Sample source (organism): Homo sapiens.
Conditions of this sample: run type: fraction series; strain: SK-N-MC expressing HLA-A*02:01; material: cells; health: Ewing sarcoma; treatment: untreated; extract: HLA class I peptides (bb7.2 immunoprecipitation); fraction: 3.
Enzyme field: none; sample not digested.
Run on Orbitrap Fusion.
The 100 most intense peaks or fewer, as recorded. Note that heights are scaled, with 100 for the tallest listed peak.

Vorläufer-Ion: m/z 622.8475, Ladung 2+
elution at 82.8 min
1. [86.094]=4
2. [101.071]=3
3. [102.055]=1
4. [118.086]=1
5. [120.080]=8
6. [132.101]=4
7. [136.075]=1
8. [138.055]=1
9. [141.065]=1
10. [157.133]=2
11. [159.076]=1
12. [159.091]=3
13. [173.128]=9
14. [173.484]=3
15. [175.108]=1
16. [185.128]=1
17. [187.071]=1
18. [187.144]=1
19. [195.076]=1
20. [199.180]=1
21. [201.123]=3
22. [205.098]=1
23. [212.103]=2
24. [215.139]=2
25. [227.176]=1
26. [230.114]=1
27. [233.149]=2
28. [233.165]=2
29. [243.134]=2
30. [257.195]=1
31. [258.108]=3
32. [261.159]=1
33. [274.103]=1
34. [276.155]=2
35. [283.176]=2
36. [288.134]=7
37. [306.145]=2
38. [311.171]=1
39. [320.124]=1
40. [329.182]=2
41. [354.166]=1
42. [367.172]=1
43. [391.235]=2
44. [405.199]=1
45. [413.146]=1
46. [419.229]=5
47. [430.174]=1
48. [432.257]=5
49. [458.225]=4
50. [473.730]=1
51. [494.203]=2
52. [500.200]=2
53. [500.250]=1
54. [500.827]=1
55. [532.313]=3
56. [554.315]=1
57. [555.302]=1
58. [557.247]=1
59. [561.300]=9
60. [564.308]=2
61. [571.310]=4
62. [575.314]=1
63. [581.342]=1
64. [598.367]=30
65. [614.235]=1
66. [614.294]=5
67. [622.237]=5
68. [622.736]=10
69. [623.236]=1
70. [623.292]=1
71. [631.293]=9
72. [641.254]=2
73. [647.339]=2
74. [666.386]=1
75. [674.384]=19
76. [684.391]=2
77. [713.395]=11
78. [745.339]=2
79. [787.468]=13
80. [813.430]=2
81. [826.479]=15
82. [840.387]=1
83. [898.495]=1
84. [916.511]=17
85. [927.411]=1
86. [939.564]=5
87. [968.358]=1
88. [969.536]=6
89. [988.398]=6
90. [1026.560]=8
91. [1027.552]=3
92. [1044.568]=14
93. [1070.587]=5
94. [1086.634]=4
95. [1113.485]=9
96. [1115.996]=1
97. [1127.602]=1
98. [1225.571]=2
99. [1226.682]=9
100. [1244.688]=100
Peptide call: SLQEILERTGV (firm)
PTMs: none
Calculated monoisotopic mass: 1243.6772 Da
Mass error: +2.6 ppm
Cleavages seen: 9 of 10
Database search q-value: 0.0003
Protein: Vigilin (HDLBP, Q00341)
Location: 317-327
Measured neutral mass: 1243.680 Da
Order not fixed by the main ion series: S1-L2
Peak identities: 1244.688: parent | 674.384: y6 | 916.511: y8 | 1044.568: y9 | 787.468: y7 | 561.300: y5 | 173.128: a2 | 1026.560: y9-H2O | 969.536: b8 | 1070.587: b9 | 432.257: y4 | 458.225: b4 | 571.310: b5 | 201.123: b2 | 101.071: immonium Q | 329.182: b3 | 684.391: b6 | 564.308: b10++ | 276.155: y3 | 813.430: b7 | 898.495: y8-H2O | 311.171: b3-H2O | 175.108: y2 | 1127.602: b10 | 555.302: b10-H2O++ | 102.055: immonium E | 118.086: y1 | 666.386: b6-H2O
Further peaks fit a co-eluting peptide: ALWENPESGEL/2 at m/z 622.79, with 132.101: y1 | 185.128: b2 | 405.199: y4 | 500.250: b4 | 614.294: b5 | 631.293: y6 | 745.339: y7 | 840.387: b7 | 1113.485: b10